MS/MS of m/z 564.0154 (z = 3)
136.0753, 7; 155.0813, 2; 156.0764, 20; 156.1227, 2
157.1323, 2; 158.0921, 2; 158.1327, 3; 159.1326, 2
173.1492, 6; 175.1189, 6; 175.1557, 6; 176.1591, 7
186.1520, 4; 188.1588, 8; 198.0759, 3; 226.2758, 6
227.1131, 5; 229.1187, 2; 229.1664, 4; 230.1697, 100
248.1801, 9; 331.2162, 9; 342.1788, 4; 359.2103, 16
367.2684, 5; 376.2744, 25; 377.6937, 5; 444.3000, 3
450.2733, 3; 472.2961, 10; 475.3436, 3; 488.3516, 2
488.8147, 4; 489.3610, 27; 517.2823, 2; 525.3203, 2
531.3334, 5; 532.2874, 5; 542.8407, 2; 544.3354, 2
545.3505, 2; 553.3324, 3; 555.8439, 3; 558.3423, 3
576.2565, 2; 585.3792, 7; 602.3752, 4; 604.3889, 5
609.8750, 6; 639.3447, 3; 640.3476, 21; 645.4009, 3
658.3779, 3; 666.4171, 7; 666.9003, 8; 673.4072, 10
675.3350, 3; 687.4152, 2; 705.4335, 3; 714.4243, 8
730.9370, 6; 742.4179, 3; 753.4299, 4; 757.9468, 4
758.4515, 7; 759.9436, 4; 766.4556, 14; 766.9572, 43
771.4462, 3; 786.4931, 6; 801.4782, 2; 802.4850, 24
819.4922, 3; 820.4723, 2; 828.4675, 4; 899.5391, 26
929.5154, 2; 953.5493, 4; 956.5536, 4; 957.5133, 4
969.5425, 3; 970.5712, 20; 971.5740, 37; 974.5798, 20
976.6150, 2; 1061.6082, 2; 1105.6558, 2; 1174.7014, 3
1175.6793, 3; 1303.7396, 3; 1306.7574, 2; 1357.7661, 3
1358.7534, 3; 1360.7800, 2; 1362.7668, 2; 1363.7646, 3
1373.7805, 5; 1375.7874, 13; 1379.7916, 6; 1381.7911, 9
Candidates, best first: {"[+229.1629]-ELLENEK[+229.1629]K[+229.1629]": "firm"}
Mods: a TMT 6/10/11-plex tag on the N-terminus, a TMT 6/10/11-plex tag on K7 and a TMT 6/10/11-plex tag on K8 | Calculated mass: 1689.0281 Da | Precursor error: -2.2 ppm | Cleavages seen: 7 of 7 | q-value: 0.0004 | From protein: Abnormal spindle-like microcephaly-associated protein (ASPM, Q8IZT6) | Protein positions: 1208-1215 | Species: Homo sapiens | Neutral mass: 1689.024 Da | Order not shown by the fragments: none
Interpreted peaks:
* 230.17 = cleaved tag
* 331.22 = a1
* 359.21 = b1
* 367.27 = y2 2+
* 376.27 = y1
* 444.30 = a2
* 472.30 = b2
* 488.81 = y4 2+
* 544.34 = y5-H2O 2+
* 553.33 = y5 2+
* 558.34 = parent-NH3 3+
* 585.38 = b3
* 609.88 = y6 2+
* 666.42 = y7 2+
* 714.42 = b4
* 828.47 = b5
* 929.52 = a6
* 957.51 = b6
* 976.62 = y4
* 1105.66 = y5

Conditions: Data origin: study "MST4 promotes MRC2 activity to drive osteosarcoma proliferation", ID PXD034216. The sample is from Homo sapiens. Sample details: strain: SaOS-2; material: osteosarcoma cells; tmt mix: MST4 overexpression and empty vector control, three replicates each. Cleavage enzyme: trypsin. The fragmentation method was HCD, and the measurements were made on Orbitrap Fusion.